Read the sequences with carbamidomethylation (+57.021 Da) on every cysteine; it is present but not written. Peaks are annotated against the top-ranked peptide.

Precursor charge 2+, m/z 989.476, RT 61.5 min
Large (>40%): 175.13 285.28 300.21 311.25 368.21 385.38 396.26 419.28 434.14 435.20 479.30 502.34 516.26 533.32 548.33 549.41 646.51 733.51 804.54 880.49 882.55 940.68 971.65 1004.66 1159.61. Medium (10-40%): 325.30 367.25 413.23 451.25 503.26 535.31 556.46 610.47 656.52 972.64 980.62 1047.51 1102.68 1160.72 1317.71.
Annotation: y1 (175.13), y3 (419.28), y4 (533.32), y5 (646.51), y6 (733.51), y7 (804.54), y10 (1102.68), y11 (1159.61), y13 (1317.71), b4 (300.21), b5 (413.23), b5-NH3 (396.26), precursor-H2O++ (980.62), y11 isotope (1160.72)
Putative peptide: GANGLM[Oxidation]TGTGNPSASINMIR (very strong)
Modified residues: oxidation on M6 | Formula: C79H136N26O29S2 | Theoretical neutral mass: 1976.9408 Da | Observed mass: 1976.937 Da | Order not fixed by the main ion series: G1-G4, M6-T7, G8-T9, N11-S13, M18-I19

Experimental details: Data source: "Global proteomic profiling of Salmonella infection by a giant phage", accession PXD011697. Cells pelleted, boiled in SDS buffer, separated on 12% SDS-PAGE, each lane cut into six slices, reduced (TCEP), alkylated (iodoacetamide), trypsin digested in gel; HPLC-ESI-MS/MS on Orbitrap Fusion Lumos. Sample conditions: organism: Salmonella enterica serovar Typhimurium; material: cells; medium: M9CA medium with glucose. The peptides come from proteins digested with trypsin. Measured on Orbitrap Fusion Lumos. Fragment m/z values are accurate only to about 0.5.